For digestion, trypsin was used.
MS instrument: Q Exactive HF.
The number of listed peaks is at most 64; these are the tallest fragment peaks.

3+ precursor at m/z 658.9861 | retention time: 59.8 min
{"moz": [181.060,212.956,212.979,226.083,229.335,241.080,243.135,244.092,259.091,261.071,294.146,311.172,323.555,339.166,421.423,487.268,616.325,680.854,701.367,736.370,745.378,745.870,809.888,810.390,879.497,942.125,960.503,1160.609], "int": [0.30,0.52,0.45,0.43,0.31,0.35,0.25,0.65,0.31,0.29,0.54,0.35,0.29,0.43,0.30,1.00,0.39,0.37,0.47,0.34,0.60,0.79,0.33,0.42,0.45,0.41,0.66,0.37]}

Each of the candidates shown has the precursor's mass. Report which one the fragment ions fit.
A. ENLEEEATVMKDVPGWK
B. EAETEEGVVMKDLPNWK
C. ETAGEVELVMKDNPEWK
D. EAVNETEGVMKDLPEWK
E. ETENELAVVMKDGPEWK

Answer: A, ENLEEEATVMKDVPGWK.

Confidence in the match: firm, 99%
Fragment matches: {"226.083": "b2-H2O+", "241.080": "internal-EE-H2O", "243.135": "internal-LE", "244.092": "b2+", "259.091": "internal-EE", "339.166": "b3-H2O+", "487.268": "y4+", "616.325": "y11++", "680.854": "y12++", "701.367": "y6+", "736.370": "y13-H2O++", "745.378": "y13++", "809.888": "y14++", "810.390": "y14++ M+1", "960.503": "y8+", "1160.609": "y10+"}